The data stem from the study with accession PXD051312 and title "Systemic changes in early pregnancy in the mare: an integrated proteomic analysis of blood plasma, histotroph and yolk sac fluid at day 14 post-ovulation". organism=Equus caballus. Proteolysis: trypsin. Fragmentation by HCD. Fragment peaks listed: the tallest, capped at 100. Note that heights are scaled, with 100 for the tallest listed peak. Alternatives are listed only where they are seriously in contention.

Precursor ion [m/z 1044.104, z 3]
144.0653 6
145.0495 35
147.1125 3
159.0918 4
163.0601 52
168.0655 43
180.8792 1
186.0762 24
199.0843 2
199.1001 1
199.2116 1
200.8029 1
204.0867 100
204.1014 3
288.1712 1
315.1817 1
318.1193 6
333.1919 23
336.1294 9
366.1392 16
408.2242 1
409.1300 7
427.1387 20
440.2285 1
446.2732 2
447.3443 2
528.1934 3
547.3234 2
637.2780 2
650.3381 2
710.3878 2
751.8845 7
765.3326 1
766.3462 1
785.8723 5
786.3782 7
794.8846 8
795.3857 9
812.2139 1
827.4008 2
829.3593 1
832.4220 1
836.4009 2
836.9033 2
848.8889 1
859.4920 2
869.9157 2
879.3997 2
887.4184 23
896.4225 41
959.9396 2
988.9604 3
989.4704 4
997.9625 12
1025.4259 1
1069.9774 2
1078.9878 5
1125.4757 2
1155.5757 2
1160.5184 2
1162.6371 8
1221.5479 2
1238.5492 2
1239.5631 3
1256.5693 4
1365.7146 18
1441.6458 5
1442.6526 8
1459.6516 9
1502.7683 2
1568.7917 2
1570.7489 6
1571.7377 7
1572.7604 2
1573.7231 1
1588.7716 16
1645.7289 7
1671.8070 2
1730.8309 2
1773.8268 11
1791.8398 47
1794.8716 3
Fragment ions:
y1 +K	147.1125
y2 +W	333.1919
y3 +I	446.2732
y4 +T	547.3234
y5 +Y	710.3878
y10 2+	650.3381
b3 +EC(cam)H	427.1387
b5 +PI	637.2780
b6 +Q	765.3326
b10	1256.5693
b11 +W	1442.6526
y2-H2O	315.1817
b3-H2O	409.1300
b9-H2O	1125.4757
b10-H2O	1238.5492
oxonium HexNAc fragment	144.0653
oxonium HexNAc-2H2O	168.0655
oxonium HexNAc-H2O	186.0762
oxonium HexNAc	204.0867
oxonium HexHexNAc	366.1392
oxonium Hex2HexNAc	528.1934
Y0 2+	794.8846
Y1 2+	896.4225
Y2 2+	997.9625
Y3 2+	1078.9878
Y0	1588.7716
Y1	1791.8398
immonium W	159.0918
Y0 2+ iso1	795.3857
b10-H2O iso1	1239.5631
Assignment: EC(cam)HPIQN(HexNAc2Hex7)YTIWK at M+1 (90%)
Modifications: carbamidomethylation on C2 and an N-glycan of composition HexNAc2Hex7 on N7; Theoretical neutral mass: 3128.2789 Da; Share of listed intensity explained: 60%; Cleavages seen: 9 of 11; Stretches of unproven order: E1-C2, P4-I5